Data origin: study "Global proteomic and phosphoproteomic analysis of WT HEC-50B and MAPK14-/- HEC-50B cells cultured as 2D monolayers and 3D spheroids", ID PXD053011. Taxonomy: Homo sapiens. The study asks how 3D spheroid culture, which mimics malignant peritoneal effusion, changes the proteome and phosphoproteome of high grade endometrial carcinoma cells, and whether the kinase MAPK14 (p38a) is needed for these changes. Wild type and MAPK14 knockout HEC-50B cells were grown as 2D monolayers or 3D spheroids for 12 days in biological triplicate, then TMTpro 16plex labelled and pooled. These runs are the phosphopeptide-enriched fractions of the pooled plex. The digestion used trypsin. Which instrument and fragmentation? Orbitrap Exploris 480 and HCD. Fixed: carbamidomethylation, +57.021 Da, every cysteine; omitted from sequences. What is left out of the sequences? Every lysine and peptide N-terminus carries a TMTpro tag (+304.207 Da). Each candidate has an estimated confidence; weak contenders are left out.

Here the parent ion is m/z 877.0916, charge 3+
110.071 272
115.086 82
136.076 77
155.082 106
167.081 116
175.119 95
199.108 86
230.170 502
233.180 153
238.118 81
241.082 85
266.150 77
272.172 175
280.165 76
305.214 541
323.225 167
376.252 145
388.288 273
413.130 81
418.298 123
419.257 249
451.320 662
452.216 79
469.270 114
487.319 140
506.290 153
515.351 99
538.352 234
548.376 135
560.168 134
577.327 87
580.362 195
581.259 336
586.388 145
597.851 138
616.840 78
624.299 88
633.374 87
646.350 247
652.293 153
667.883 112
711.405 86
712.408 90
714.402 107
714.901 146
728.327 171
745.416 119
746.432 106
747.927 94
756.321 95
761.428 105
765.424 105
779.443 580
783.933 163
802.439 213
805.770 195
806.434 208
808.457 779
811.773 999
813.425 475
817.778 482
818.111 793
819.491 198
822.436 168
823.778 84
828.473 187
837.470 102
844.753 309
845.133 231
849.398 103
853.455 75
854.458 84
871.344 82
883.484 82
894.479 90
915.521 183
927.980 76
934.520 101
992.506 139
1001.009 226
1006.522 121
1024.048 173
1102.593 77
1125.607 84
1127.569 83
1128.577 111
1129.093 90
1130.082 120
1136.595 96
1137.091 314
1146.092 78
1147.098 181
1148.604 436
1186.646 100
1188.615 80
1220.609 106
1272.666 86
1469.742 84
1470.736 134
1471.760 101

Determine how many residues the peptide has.
Peptide length = 17 residues.

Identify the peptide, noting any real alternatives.
NSAS[+79.9663]VGIIQRDES[+79.9663]PMEK, 99%

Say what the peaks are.
y1 (451.320); y2 (580.362); y3 (711.405); y4 (808.457); b1 (419.257); b2 (506.290); b3 (577.327); y6-H3PO4 (1006.522); y13-H3PO4++ (894.479); b4-H3PO4 (646.350); b5-H3PO4 (745.416); b6-H3PO4 (802.439); b7-H3PO4 (915.521); b11-H3PO4++ (714.402); cleaved tag (305.214); b11-H3PO4++ iso1 (714.901)

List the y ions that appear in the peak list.
y1, y2, y3 and y4.

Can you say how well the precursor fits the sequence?
By calculation the m/z is 877.0912, which means an error of +0.5 ppm.

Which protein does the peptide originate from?
Glycerol-3-phosphate acyltransferase 3 (GPAT3, Q53EU6), residues 65 to 81.